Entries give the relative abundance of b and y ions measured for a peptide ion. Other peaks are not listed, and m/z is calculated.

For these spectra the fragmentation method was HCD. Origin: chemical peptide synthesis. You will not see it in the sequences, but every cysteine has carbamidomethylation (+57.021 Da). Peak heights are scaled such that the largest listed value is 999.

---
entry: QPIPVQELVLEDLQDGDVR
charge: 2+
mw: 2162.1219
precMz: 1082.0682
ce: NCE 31
masses: [274.187, 339.203, 1159.559, 446.236, 1824.934, 802.405, 1258.627, 1046.475, 917.432, 1371.711, 1500.754, 1628.813, 175.119, 226.119, 561.263, 689.321, 912.971, 969.513, 1727.881, 535.324, 663.382, 905.509, 1938.018, 389.214, 436.255, 1004.578]
heights: [999, 708, 527, 486, 375, 361, 361, 305, 250, 236, 194, 153, 125, 125, 97, 83, 83, 42, 42, 28, 28, 28, 28, 14, 14, 14]
annotation: ["y2", "b3", "y10", "y4", "y16", "y7", "y11", "y9", "y8", "y12", "y13", "y14", "y1", "b2", "y5", "y6", "y16 2+", "y17 2+", "y15", "b5", "b6", "b8", "y17", "y3", "b4", "b9"]

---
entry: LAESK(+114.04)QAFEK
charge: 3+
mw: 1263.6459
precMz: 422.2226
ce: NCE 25
masses: [576.288, 494.261, 185.128, 622.320, 476.248, 147.113, 423.224, 951.489, 276.155, 540.770, 495.256, 432.732, 314.171, 864.457]
heights: [999, 769, 669, 599, 500, 460, 460, 270, 240, 240, 170, 150, 130, 130]
annotation: ["y9 2+", "y4", "b2", "y5", "y7 2+", "y1", "y3", "y7", "y2", "y8 2+", "b8 2+", "y6 2+", "b3", "y6"]

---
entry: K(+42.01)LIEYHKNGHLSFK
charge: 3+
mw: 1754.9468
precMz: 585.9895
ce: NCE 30
masses: [736.886, 793.428, 284.197, 680.344, 147.113, 615.823, 802.421, 930.516, 397.281, 534.291, 381.213, 465.761, 688.378, 294.181, 526.324, 954.541, 1067.574, 199.144, 494.297, 805.428]
heights: [999, 380, 280, 270, 220, 210, 160, 130, 100, 100, 80, 80, 80, 60, 40, 30, 30, 20, 20, 20]
annotation: ["y12 2+", "y13 2+", "b2", "y11 2+", "y1", "y10 2+", "y7", "y8", "b3", "y9 2+", "y3", "y8 2+", "y6", "y2", "b4", "b7", "y9", "b3 2+", "y4", "b13 2+"]

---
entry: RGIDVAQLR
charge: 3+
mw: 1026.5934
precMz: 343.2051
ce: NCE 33
masses: [442.241, 175.119, 487.299, 416.262, 288.203, 541.309, 327.214, 214.130, 586.367, 612.346]
heights: [999, 370, 280, 230, 170, 150, 110, 40, 30, 10]
annotation: ["b4", "y1", "y4", "y3", "y2", "b5", "b3", "b2", "y5", "b6"]

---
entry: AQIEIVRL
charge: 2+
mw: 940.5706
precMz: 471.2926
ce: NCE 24
masses: [742.482, 200.103, 629.398, 500.355, 313.187, 387.271, 132.102, 288.203, 371.745, 442.230, 435.774, 405.745, 555.314]
heights: [999, 859, 539, 180, 130, 100, 70, 60, 60, 50, 40, 30, 20]
annotation: ["y6", "b2", "y5", "y4", "b3", "y3", "y1", "y2", "y6 2+", "b4", "y7 2+", "b7 2+", "b5"]

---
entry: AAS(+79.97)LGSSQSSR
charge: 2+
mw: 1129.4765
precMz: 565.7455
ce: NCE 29
masses: [708.327, 651.306, 821.411, 564.274, 310.080, 349.183, 477.242, 143.081, 988.410, 175.119, 262.151, 354.667]
heights: [999, 330, 160, 150, 100, 80, 70, 60, 40, 30, 30, 10]
annotation: ["y7", "y6", "y8", "y5", "b3", "y3", "y4", "b2", "y9", "y1", "y2", "y7 2+"]

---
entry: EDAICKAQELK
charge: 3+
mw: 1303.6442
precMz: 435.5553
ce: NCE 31
masses: [438.734, 588.335, 260.197, 147.113, 876.461, 716.430, 495.276, 530.795, 358.719, 517.298, 389.239, 245.077, 316.114]
heights: [999, 539, 360, 310, 300, 290, 260, 120, 110, 100, 70, 60, 10]
annotation: ["y7 2+", "y5", "y2", "y1", "y7", "y6", "y8 2+", "y9 2+", "y6 2+", "y4", "y3", "b2", "b3"]